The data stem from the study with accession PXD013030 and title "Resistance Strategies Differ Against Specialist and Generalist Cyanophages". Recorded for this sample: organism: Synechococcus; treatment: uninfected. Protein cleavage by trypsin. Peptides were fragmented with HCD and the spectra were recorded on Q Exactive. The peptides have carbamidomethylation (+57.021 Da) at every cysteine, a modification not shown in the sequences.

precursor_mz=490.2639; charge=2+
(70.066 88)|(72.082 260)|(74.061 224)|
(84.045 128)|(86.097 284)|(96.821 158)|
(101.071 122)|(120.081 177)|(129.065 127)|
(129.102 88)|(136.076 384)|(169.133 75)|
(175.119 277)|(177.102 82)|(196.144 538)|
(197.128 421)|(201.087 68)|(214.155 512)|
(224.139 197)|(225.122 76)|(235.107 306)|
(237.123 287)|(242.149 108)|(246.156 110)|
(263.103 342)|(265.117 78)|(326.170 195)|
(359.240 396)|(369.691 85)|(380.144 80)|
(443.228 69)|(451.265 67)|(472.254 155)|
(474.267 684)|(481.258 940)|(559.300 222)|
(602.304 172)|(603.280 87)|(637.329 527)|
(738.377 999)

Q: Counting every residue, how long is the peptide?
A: The peptide has 8 residues.

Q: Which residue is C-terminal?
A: R, arginine.

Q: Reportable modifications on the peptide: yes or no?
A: No reportable modification.

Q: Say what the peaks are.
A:
y1 +R 175.119
y2 +A 246.156
y3 +L 359.240
y4 +D 474.267
y5 +Y 637.329
y6 +T 738.377
y6^2 369.691
b2 +QI 242.149
b2-18 224.139
b2-17 225.122
b3-17 326.170
b5-18 603.280
a1 101.071
a2 214.155
precursor-18^2 481.258
internal TY-28 237.123
internal TY 265.117
internal TYD 380.144
immonium T 74.061
immonium Q-17 84.045
immonium L/I 86.097
immonium Y 136.076

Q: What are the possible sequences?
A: QITYDLAR
Reliability: 0.99
Other contenders: -

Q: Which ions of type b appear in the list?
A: b2.

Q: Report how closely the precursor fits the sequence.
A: The error is -0.2 ppm, given a calculated m/z of 490.2640.

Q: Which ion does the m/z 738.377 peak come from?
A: m/z 738.377 is y6: the last 6 residues (TYDLAR), charge 1+.